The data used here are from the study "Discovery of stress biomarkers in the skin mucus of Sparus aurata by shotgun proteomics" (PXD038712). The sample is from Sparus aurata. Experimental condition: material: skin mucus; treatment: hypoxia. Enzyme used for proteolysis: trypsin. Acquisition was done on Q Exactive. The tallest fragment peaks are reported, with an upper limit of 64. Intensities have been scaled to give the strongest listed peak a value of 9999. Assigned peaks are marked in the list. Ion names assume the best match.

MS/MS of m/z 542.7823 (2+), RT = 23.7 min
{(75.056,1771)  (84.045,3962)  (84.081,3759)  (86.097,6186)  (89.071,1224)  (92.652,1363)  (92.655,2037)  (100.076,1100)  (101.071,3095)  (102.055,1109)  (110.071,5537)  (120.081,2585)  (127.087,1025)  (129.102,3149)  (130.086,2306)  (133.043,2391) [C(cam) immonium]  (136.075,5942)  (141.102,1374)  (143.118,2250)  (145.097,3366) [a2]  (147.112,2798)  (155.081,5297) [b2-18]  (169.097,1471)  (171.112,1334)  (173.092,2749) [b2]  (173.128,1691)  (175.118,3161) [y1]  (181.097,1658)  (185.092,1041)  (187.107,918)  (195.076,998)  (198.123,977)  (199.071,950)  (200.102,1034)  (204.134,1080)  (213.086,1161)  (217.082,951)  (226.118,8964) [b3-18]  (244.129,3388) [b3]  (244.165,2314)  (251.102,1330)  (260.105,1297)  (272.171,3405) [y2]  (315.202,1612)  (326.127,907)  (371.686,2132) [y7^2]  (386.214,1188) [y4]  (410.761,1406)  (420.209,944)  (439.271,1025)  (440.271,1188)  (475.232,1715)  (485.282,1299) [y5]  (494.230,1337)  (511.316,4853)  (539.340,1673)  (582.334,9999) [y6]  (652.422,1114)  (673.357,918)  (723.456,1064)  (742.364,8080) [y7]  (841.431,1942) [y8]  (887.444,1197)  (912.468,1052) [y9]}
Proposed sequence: ATAVC[+57.0215]PVGGPR
P(correct): 99%
Molecular formula: C45H77N15O14S
Theoretical neutral mass: 1083.5495 Da
Cleavages seen: 8 of 10
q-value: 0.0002
Measured neutral mass: 1083.550 Da
Further peaks fit a co-eluting peptide: QEYDESGPAIVHRK, 3+, precursor 543.60. Ions: y1 147.112, y3 440.271, y4 539.340, y5 652.422, y6 723.456